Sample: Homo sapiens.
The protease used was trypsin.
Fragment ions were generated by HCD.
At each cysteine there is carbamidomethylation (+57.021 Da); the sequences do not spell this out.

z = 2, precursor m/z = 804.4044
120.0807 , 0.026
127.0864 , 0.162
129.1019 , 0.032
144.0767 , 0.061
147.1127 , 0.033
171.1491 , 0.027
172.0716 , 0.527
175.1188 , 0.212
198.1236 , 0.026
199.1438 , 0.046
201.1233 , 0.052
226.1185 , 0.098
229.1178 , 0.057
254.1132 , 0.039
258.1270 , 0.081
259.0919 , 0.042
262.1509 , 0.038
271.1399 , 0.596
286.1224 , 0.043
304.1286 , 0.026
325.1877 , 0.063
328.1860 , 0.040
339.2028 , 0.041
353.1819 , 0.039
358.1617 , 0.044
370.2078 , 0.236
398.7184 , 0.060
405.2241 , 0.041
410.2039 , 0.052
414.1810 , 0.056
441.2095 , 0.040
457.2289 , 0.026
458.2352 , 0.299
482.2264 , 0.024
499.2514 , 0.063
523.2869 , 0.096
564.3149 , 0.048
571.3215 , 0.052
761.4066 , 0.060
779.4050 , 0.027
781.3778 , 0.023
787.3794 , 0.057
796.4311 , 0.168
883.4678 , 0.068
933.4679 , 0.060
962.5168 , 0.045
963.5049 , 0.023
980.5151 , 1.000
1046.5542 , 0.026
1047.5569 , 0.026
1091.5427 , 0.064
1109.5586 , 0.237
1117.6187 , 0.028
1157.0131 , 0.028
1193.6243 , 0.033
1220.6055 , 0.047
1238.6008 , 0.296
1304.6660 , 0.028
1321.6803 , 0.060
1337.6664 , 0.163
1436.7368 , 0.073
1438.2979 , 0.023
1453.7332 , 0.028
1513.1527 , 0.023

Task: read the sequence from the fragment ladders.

With m/z 804.4044 and charge 2+, the precursor has a neutral mass of 1606.794 Da.

y ladder from the C-terminus, baseline water + proton = 19.018:
y1 175.1188: +156.1010 = R
y ion 458.2352: +283.1164 = possibly P + W
y ion 571.3215: +113.0863 = L/I
y ion 796.4311: +225.1096 = possibly P + Q
y ion 883.4678: +87.0367 = S
y ion 980.5151: +97.0473 = P
y ion 1109.5586: +129.0435 = E
y ion 1238.6008: +129.0422 = E
y ion 1337.6664: +99.0656 = V
y ion 1436.7368: +99.0704 = V
From the last y ion to the intact peptide (MH+): 171.06 = possibly G + N

b ladder from the N-terminus, baseline proton = 1.007:
b ion 172.0716: +171.0643 = possibly G + N
b ion 271.1399: +99.0683 = V
b ion 370.2078: +99.0679 = V
b ion 499.2514: +129.0436 = E

What the steps support is (171.0643 Da)VVEEPS(225.1096 Da)L(283.1164 Da)R; they leave the rest open. Any L could be I.

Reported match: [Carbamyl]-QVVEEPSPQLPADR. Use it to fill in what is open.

171.0643 Da is [Carbamyl]-Q, whose residues add up to 171.064.
225.1096 Da is PQ, whose residues add up to 225.111.
283.1164 Da is PAD, whose residues add up to 283.117.
Whole peptide: calculated 1606.795 Da, measured 1606.794.

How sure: secure
Peak assignments: 144.0767 -> a1; 171.1491 -> VV-CO internal; 172.0716 -> b1; 175.1188 -> y1; 198.1236 -> PQ-CO internal; 199.1438 -> VV internal; 201.1233 -> VE-CO internal; 226.1185 -> PQ internal; 229.1178 -> VE internal; 254.1132 -> b2-NH3; 259.0919 -> EE internal; 271.1399 -> b2; 328.1860 -> VVE internal; 339.2028 -> PQL internal; 353.1819 -> b3-NH3; 358.1617 -> VEE internal; 370.2078 -> b3; 398.7184 -> y7++; 410.2039 -> PSPQ internal; 441.2095 -> y4-NH3; 457.2289 -> VVEE internal; 458.2352 -> y4; 482.2264 -> b4-NH3; 499.2514 -> b4; 523.2869 -> PSPQL internal; 571.3215 -> y5; 779.4050 -> y7-NH3; 796.4311 -> y7; 883.4678 -> y8; 980.5151 -> y9; 1091.5427 -> y10-H2O; 1109.5586 -> y10; 1238.6008 -> y11; 1337.6664 -> y12; 1436.7368 -> y13